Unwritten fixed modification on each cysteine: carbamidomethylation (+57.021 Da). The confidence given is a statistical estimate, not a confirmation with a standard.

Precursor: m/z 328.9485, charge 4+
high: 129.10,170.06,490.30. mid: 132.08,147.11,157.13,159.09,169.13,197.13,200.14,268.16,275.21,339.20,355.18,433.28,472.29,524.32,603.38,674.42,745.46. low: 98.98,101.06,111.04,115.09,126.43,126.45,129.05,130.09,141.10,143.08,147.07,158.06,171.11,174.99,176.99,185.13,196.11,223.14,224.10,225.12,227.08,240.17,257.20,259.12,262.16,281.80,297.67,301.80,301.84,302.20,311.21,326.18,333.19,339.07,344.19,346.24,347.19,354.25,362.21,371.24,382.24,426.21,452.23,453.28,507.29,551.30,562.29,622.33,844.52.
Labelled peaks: 129.10 y1-H2O; 130.09 y1-NH3; 147.11 y1; 159.09 imm(W); 257.20 y2-H2O; 268.16 internal PVA; 275.21 y2; 302.20 y6 2+; 339.20 internal PVAA; 344.19 internal GSAK; 346.24 y3; 347.19 b7-NH3 2+; 355.18 b3-NH3; 433.28 y4; 452.23 b4-NH3; 472.29 y5-H2O; 490.30 y5; 551.30 b5-NH3; 603.38 y6; 622.33 b6-NH3; 674.42 y7; 745.46 y8; 844.52 y9
Interpretation: WGKPVAAIGSAKK
How sure: high
Modifications: none | Precursor mass error: -1.1 ppm | Explained intensity: 49% | Cleavages seen: 9 of 12 | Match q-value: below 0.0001 | Source protein: Catalase (SMACR_06468, A0A8S8ZN54) | Location: 660-672

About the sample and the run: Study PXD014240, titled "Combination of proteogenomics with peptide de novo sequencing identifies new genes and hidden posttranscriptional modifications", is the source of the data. The sample originates from Sordaria macrospora. Recorded for this sample: strain: R19027 (wild type); genotype: wild type; genome: PRJNA391581; material: mycelium; time: 7 days; medium: BMM liquid medium; method: trypsin digestion, pH 8. Digest: trypsin.